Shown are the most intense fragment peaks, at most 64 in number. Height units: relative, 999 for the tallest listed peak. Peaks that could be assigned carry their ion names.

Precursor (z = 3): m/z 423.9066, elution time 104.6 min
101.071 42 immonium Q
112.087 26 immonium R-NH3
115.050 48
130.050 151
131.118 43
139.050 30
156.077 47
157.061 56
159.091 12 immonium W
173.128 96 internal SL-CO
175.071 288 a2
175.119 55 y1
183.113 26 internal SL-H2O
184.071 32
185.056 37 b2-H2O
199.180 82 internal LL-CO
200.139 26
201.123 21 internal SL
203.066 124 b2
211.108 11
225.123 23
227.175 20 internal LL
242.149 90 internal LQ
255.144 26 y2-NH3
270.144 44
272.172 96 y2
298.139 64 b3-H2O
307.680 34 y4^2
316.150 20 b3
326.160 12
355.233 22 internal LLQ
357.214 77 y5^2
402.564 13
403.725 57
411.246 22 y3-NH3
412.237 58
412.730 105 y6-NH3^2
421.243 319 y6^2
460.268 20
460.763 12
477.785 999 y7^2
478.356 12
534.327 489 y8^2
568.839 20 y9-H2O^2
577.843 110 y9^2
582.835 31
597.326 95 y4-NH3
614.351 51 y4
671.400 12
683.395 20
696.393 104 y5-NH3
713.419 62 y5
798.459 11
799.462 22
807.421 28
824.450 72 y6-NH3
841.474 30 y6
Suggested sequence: DSLLQVWRPR
Conf.: confident, 99%
Other candidates: none
Cleavages seen: 8 of 9 | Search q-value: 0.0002 | Observed mass: 1268.698 Da

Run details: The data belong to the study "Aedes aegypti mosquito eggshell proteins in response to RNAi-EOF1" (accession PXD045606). Organism(s): Aedes aegypti aegypti. Sample details: material: eggshell from mature ovarian follicles; extract: 6 M guanidine hydrochloride extraction, gel band; time: 4 days after blood meal. Protein digestion was performed with trypsin. MS/MS acquired on Q Exactive Plus.